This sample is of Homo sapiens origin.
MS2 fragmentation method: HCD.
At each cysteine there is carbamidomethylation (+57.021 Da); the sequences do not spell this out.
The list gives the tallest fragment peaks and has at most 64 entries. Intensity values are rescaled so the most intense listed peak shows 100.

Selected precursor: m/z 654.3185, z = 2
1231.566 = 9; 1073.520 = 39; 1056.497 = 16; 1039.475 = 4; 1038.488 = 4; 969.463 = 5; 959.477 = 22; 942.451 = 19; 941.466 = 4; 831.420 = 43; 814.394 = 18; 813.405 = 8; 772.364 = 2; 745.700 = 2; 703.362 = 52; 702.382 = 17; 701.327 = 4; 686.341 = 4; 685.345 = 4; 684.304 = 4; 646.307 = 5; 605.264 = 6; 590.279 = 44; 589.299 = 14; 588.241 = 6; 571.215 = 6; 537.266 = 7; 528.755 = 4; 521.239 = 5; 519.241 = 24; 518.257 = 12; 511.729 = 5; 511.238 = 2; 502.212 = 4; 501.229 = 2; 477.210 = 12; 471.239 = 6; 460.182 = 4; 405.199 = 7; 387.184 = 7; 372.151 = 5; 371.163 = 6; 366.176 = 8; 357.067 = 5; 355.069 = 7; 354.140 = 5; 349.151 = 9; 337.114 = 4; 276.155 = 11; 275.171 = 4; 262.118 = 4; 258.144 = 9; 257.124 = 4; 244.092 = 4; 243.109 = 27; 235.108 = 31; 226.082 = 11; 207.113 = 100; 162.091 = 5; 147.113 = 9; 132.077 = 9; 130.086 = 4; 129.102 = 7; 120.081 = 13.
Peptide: SFNQQLANEQ[+0.9840]K (confidence 99%)
Precursor error: +5.4 ppm
Source protein: RIB43A-like with coiled-coils protein 1 (RIBC1, Q8N443)
Residues: 341-351
Measured neutral mass: 1306.622 Da
Peak annotations:
* 207.11 = a(2)+
* 703.36 = y(6)+
* 590.28 = y(5)+
* 831.42 = y(7)+
* 1073.52 = y(9)+
* 235.11 = b(2)+
* 243.11 = int. NQ
* 519.24 = y(4)+
* 959.48 = y(8)+
* 942.45 = y(8)-NH3+
* 814.39 = y(7)-NH3+
* 1056.50 = y(9)-NH3+
* 120.08 = imm F
* 477.21 = b(4)+
* 276.16 = y(2)+
* 226.08 = int. NE-H2O
* 147.11 = y(1)+
* 258.14 = y(2)-H2O+
* 349.15 = b(3)+
* 813.41 = y(7)-H2O+
* 387.18 = y(3)-H2O+
* 537.27 = y(9)++
* 405.20 = y(3)+
* 129.10 = y(1)-H2O+
* 471.24 = y(8)-H2O++
* 588.24 = b(5)-NH3+
* 605.26 = b(5)+
* 130.09 = y(1)-NH3+
* 941.47 = y(8)-H2O+
* 701.33 = b(6)-NH3+
* 244.09 = int. NE
* 686.34 = y(6)-NH3+
* 460.18 = b(4)-NH3+
* 685.35 = y(6)-H2O+
* 528.76 = y(9)-NH3++
* 262.12 = int. FN
* 502.21 = y(4)-NH3+
* 257.12 = int. QQ
* 772.36 = b(7)-NH3+
* 501.23 = y(4)-H2O+